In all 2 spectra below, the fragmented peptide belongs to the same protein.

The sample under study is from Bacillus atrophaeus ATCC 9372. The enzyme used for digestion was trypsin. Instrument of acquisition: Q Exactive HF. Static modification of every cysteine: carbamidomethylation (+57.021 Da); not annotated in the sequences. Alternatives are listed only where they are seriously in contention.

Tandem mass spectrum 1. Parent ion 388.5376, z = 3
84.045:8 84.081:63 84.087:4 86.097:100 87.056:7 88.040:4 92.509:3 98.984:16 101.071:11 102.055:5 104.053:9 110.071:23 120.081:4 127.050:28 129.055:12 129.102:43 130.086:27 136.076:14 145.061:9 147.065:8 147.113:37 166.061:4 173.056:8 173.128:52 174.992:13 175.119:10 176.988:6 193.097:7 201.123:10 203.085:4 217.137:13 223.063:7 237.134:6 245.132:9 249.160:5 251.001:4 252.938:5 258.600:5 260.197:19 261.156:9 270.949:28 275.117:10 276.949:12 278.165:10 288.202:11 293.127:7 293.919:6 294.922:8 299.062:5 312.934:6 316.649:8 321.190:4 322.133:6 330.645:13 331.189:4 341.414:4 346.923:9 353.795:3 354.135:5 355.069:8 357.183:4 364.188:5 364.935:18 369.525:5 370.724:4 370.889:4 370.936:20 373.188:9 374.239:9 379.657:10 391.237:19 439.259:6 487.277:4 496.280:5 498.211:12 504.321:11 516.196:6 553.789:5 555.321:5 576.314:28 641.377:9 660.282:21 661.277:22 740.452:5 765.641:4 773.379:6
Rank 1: GDNHVHIMIK - near certain
Fragment matches: Imm-K-17 (84.081), Imm-L/I (86.097), Imm-N (87.056), Imm-D (88.040), Imm-M (104.053), Imm-H (110.071), y1-18 (129.102), y1-17 (130.086), a2 (145.061), y1 (147.113), b2 (173.056), y2 (260.197), y5^2 (321.190), b6-17^2 (322.133), b6^2 (330.645), y8^3 (331.189), y6^2 (370.724), y3 (391.237), y7^2 (439.259), internal-HVHI (487.277), y8^2 (496.280), y4 (504.321), y9^2 (553.789), y5 (641.377), b6 (660.282), y6 (740.452), b7 (773.379)

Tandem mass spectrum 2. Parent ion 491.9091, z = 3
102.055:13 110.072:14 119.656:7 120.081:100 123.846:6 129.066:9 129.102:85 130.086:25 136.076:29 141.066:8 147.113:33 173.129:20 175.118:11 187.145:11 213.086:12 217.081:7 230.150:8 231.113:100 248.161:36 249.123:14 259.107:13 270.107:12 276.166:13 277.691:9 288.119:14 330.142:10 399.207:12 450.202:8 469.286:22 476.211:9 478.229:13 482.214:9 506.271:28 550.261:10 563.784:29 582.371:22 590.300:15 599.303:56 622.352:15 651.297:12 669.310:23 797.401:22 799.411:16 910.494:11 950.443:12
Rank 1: EFADTLKEYETK - near certain
Fragment matches: a1 (102.055), Imm-F (120.081), y1-18 (129.102), y1-17 (130.086), Imm-Y (136.076), y1 (147.113), internal-DT (217.081), y2-18 (230.150), y2 (248.161), a2 (249.123), b2-18 (259.107), internal-ADT-18 (270.107), internal-ADT (288.119), b3-18 (330.142), y6^2 (399.207), y8^2 (506.271), y9^2 (563.784), y10-18^2 (590.300), y10^2 (599.303), y5-18 (651.297), y5 (669.310), y6 (797.401), y7 (910.494)

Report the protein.
Pit accessory protein (BATR1942_04100, A0ABM5LV50).

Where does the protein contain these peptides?
EFADTLKEYETK (40-51), GDNHVHIMIK (52-61).

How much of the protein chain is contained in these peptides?
Of 205 residues, they cover 22 (11%).